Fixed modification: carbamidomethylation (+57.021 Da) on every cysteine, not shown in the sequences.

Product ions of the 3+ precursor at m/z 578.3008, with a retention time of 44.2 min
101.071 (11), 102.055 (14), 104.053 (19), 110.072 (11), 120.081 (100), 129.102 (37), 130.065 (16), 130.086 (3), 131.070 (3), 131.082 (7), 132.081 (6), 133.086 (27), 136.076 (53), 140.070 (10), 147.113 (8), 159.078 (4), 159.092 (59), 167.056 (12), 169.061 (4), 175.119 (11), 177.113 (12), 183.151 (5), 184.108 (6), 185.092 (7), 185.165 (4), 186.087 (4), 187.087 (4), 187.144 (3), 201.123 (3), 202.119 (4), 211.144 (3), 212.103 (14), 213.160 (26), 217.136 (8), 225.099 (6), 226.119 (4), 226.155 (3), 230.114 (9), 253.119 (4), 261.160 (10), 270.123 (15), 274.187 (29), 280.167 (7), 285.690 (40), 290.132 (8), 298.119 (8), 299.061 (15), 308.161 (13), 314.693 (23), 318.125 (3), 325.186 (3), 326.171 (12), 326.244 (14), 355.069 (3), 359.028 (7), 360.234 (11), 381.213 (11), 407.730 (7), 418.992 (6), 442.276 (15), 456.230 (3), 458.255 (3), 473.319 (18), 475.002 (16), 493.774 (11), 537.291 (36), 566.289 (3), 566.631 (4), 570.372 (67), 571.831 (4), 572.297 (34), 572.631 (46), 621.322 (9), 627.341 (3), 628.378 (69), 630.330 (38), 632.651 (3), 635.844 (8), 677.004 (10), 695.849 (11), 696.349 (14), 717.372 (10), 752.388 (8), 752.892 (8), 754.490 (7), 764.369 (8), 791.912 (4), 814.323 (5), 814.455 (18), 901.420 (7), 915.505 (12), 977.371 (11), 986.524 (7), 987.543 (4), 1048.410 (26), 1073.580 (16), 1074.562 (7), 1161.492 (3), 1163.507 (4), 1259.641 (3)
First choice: QTLMWSATWPKEVR
Certainty: 99%
Molecular formula: C79H121N21O21S | Precursor error: +2.3 ppm | Share of listed intensity explained: 41% | Observed mass: 1731.881 Da | Order not shown by the fragments: Q1-T2, P10-K11
Peak identities: y1 at 175.119; y2 at 274.187; y3^2+ at 202.119; y5 at 628.378; y5^2+ at 314.693; y6 at 814.455; y6^2+ at 407.730; y7 at 915.505; y7^2+ at 458.255; y8^2+ at 493.774; y9 at 1073.580; y9^2+ at 537.291; y10 at 1259.641; y10^2+ at 630.330; y11^2+ at 695.849; y12^2+ at 752.388; b2 at 230.114; y10-H2O^2+ at 621.322; b2-H2O at 212.103; b3-H2O at 325.186; b3-NH3 at 326.171; b4-H2O at 456.230; b8-H2O at 901.420; a1 at 101.071; prec-H2O^3+ at 572.297; immonium E at 102.055; immonium M at 104.053; immonium W at 159.092; prec-H2O^3+ isotope at 572.631; y11^2+ isotope at 696.349; y12^2+ isotope at 752.892

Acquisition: The specimen is from Homo sapiens. Sample conditions: strain: HEK293T; medium: DMEM with 10% fetal calf serum and 2 mM glutamine; method: Q Exactive, HCD, label-free. Enzymatic digestion was performed using trypsin. Peptide fragmentation: HCD.